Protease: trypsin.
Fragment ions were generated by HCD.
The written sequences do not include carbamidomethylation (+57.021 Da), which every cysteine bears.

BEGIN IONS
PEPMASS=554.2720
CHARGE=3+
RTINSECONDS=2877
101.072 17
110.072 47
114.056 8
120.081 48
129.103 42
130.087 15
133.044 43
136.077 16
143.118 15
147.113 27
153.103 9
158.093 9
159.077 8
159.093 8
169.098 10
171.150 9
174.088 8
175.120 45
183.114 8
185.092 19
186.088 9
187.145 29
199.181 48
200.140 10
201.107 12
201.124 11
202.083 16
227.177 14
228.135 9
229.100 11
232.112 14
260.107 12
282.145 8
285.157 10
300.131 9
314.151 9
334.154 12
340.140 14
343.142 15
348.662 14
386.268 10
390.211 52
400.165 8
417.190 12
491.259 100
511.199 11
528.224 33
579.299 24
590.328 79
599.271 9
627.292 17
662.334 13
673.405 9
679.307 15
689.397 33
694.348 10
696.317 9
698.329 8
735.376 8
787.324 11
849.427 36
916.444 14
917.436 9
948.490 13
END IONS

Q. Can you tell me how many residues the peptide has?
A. Number of residues: 16.

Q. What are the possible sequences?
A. [Carbamyl]-AAPMNGQVCVVTGASR - 0.90

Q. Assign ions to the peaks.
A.
491.259: y5
590.328: y6
390.211: y4
175.120: y1
133.044: immonium C(cam)
849.427: y8
528.224: b5
689.397: y7
627.292: internal PMNGQV
101.072: immonium Q
343.142: internal PMN
948.490: y9
511.199: b5-NH3
285.157: internal GQV
158.093: a2
300.131: internal NGQ
186.088: b2
400.165: internal PMNG

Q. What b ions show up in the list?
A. b2 and b5.

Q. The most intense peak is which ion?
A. At m/z 491.259: y5, corresponding to the last 5 residues (TGASR), charge 1+.